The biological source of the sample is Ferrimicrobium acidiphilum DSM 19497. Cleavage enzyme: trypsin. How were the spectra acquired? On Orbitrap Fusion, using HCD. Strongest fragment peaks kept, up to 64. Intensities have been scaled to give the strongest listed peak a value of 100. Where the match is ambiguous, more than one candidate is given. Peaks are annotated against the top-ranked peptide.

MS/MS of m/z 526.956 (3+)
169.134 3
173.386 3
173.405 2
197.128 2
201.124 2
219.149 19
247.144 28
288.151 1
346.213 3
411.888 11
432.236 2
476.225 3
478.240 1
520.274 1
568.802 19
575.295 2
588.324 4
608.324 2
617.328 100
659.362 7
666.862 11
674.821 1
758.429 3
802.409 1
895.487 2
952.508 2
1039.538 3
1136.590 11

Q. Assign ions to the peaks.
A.
- y3 +WAR, 432.236
- y5 +GV, 588.324
- y6 +A, 659.362
- y7 +V, 758.429
- y8 +H, 895.487
- y9 +G, 952.508
- y10 +S, 1039.538
- y10++, 520.274
- y11 +P, 1136.590
- y11++, 568.802
- y12++ +P, 617.328
- y12+++, 411.888
- y13++ +V, 666.862
- b2 +VF, 247.144
- b3 +V, 346.213
- y12-H2O++, 608.324
- a2, 219.149
- int VP-CO, 169.134
- int VP, 197.128
- int PPSGH, 476.225
- int PSGHV, 478.240
- int PPSGHV, 575.295

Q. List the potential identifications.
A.
1. VFVPPSGHVAGVWAR (prob. 0.99)